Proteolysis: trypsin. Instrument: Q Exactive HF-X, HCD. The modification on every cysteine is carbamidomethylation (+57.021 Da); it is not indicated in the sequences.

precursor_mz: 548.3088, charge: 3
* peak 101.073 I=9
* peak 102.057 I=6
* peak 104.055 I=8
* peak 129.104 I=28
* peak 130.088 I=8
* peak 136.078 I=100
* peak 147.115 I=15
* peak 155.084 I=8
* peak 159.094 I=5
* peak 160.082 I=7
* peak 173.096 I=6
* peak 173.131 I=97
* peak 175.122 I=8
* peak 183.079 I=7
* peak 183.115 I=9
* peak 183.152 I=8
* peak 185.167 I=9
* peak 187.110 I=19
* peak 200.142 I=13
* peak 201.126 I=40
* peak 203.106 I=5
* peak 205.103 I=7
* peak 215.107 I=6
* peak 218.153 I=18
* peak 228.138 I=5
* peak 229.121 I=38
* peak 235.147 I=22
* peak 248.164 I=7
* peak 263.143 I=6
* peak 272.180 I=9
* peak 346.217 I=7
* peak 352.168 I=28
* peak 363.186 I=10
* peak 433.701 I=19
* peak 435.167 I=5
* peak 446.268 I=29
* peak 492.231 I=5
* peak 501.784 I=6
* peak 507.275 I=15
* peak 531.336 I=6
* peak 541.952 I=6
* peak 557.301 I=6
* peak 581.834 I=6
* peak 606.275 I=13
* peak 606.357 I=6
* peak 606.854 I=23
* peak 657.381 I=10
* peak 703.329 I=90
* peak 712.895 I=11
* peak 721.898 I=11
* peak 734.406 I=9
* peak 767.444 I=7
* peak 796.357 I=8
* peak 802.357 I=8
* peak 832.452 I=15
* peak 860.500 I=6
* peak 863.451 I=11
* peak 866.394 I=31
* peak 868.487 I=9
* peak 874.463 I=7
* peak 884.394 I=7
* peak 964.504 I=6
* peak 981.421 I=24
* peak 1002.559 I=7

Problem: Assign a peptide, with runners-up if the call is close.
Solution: TVETPIKEEAVPTTK
ID confidence: 0.99

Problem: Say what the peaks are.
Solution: immonium E = 102.057; y(1)-H2O = 129.104; y(1)-NH3 = 130.088; y(1) = 147.115; a(2) = 173.131; b(2)-H2O = 183.115; b(2) = 201.126; y(2) = 248.164; y(4) = 446.268; y(9) 2+ = 501.784; y(11) 2+ = 606.854; y(12) 2+ = 657.381; y(13)-H2O 2+ = 712.895; y(13) 2+ = 721.898; y(8) = 874.463; y(9) = 1002.559
Looks chimeric with: IDYPNEGMR/2 at m/z 547.76, with y(1) = 175.122; b(2) = 229.121; y(3) = 363.186; y(4) = 492.231; y(5) = 606.275; y(6) = 703.329; y(7) = 866.394; y(8) = 981.421